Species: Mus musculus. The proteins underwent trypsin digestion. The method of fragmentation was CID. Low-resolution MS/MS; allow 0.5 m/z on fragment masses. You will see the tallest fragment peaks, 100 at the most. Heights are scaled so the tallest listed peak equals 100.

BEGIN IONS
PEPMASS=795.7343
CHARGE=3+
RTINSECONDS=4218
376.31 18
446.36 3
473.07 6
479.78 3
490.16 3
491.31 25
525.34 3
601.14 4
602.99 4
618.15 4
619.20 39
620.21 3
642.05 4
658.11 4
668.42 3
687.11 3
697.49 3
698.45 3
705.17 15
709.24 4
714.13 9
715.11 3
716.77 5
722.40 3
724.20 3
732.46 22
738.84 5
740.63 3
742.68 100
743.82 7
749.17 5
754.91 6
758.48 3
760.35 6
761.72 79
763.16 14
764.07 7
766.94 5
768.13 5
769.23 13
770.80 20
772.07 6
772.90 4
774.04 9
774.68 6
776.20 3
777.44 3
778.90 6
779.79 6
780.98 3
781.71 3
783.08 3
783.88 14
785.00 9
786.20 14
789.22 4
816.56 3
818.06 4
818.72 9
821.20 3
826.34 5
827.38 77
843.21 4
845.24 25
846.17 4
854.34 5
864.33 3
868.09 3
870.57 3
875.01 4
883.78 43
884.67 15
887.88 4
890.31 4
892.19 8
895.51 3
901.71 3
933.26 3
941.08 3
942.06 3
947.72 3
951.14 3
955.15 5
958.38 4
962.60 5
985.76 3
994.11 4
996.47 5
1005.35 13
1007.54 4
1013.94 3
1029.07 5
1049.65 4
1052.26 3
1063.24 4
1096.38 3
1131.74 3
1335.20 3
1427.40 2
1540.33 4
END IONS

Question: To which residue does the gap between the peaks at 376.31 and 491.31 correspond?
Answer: It works out to 115.00, which fits aspartate (D) (residue mass 115.03).

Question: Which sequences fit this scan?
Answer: {"[TMT6plex]-M[Oxidation]LGDTC[Carbamidomethyl]ADC[Carbamidomethyl]GTILLQDK[TMT6plex]": 0.99}

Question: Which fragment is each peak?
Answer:
y1 376.31
b2 490.16
y2 491.31
y3 619.20
y3 M+1 620.21
b11-H2O^2 705.17
b11^2 714.13
y4 732.46
b12-H2O^2 761.72
b5 763.16
b5 M+1 764.07
b12^2 770.80
b13-H2O^2 or b13-NH3^2 818.72
b13^2 827.38
y5 845.24
y5 M+1 846.17
b14^2 883.78
b16^2 or y16^2 1005.35
b11 1427.40

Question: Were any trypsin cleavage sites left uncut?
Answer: It has none.

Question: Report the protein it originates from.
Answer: Protein ZNRD2 (Znrd2, P56873), residues 48 to 64; the same sequence is also encoded elsewhere (other genes: 2).

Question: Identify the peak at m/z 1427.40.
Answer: Identity of m/z 1427.40: b11 - the first 11 residues (MLGDTCADCGT), charge 1+.